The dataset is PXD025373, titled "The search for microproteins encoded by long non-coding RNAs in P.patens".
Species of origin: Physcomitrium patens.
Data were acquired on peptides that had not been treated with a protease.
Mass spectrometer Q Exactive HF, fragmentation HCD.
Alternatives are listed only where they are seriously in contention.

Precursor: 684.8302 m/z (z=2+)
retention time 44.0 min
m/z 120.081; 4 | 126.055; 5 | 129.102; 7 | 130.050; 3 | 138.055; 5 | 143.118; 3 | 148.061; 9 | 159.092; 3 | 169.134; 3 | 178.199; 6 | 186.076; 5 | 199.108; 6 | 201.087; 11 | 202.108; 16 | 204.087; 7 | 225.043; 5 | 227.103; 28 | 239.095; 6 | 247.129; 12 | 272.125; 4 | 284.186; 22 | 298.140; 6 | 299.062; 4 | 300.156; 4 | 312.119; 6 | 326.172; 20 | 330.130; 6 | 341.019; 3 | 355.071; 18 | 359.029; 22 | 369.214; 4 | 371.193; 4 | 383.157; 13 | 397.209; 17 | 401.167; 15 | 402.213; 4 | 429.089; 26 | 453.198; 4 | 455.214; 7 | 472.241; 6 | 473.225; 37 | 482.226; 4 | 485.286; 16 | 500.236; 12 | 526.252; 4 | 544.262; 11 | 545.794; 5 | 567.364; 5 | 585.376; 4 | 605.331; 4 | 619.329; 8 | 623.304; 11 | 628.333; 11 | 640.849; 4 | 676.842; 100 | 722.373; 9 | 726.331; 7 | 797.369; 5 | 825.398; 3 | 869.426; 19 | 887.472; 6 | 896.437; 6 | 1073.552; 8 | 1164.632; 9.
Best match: EAEAVPEVAPEVE - 99%
Mods: none | Elemental formula: C59H93N13O24 | Calculated monoisotopic mass: 1367.6456 Da | Precursor error: +0.2 ppm | Share of listed intensity explained: 39% | Cleavages seen: 9 of 12 | Neutral mass: 1367.646 Da | Order not fixed by the main ion series: E1-A2, P6-E7, P10-E11
Assigned peaks: y1-H2O at 130.050; y1 at 148.061; b2 at 201.087; y2 at 247.129; internal AEA at 272.125; internal APE at 298.140; internal EAV at 300.156; b3-H2O at 312.119; internal VPE at 326.172; b3 at 330.130; internal AEAV at 371.193; b4-H2O at 383.157; internal EAVP at 397.209; b4 at 401.167; y4-H2O at 455.214; a5 at 472.241; y4 at 473.225; b5-H2O at 482.226; b5 at 500.236; y5-H2O at 526.252; y5 at 544.262; internal PEVAPE at 623.304; b7 at 726.331; b8 at 825.398; y8 at 869.426; b9 at 896.437